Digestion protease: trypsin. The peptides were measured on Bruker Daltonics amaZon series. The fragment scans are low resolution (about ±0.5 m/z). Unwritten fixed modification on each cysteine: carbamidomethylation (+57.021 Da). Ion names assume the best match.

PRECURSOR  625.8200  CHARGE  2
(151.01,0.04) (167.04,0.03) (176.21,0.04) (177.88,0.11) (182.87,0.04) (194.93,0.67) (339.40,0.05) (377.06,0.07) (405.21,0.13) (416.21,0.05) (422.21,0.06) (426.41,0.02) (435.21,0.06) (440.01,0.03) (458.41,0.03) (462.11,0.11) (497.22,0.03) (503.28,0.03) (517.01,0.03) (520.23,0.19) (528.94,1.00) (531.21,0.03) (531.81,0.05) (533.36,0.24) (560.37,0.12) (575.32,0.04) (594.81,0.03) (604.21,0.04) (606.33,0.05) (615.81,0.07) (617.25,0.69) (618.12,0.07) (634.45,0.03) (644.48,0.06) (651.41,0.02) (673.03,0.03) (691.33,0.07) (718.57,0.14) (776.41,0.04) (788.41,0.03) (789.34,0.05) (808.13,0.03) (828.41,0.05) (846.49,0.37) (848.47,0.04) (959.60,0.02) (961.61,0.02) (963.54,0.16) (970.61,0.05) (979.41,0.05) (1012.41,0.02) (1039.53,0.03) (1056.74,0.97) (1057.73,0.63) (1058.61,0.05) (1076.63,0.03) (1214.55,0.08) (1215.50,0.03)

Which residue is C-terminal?
R (arginine).

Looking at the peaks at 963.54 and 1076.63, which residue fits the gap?
The spacing comes out at 113.09. That corresponds to leucine or isoleucine (L/I), residue mass 113.08.

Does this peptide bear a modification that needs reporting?
No, there is none to report.

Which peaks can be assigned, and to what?
167.04 = a2+ | 194.93 = b2+ | 405.21 = b4+ | 416.21 = y3+ | 462.11 = b5+ | 503.28 = y4+ | 520.23 = y11-H2O++ or y11-NH3++ | 528.94 = y11++ | 533.36 = b6+ | 560.37 = y5+ | 634.45 = b7+ | 691.33 = b8+ | 718.57 = y7+ | 789.34 = y8+ | 828.41 = y9-H2O+ | 846.49 = y9+ | 959.60 = y10+ | 963.54 = b11+ | 1039.53 = y11-NH3+ | 1056.74 = y11+ | 1057.73 = y11+ isotope | 1076.63 = b12+

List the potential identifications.
1. GHPIGATGGSQLR	very high, 99%